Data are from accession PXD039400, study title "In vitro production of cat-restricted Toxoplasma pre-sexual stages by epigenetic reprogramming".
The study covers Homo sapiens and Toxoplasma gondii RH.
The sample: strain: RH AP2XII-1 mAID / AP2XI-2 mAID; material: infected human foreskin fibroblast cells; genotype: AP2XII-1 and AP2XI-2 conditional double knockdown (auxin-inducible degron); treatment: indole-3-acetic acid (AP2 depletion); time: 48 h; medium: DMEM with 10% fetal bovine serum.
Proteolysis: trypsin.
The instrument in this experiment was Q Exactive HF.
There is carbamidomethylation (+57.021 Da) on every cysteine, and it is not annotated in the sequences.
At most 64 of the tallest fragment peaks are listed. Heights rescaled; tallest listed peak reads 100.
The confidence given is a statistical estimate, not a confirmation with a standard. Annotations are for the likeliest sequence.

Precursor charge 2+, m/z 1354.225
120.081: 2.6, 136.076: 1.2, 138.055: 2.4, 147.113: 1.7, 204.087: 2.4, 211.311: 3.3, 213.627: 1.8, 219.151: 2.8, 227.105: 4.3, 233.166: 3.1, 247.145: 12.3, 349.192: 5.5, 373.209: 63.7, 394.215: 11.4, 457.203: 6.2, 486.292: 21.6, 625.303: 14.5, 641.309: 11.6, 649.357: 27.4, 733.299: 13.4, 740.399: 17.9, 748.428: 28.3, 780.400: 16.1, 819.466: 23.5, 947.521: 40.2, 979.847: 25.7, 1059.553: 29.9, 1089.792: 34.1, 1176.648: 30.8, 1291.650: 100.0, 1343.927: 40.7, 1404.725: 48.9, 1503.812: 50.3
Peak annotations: y1 (147.113), y3 (373.209), y4 (486.292), y5 (649.357), y6 (748.428), y7 (819.466), y9 (947.521), y12 (1291.650), y13 (1404.725), y14 (1503.812), b2 (247.145), b3 (394.215), b10-NH3 (1059.553), a2 (219.151), PE internal (227.105), F immonium (120.081), Y immonium (136.076)
Call: VFFLGPSNTLQVIDQTGAAVYLPEK 0.99
Calculated monoisotopic mass: 2706.4269 Da | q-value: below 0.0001 | Neutral mass: 2706.435 Da | Residues whose order the peaks leave open: V1-F2, L4-Q11, D14-T16, G17-A18, P23-E24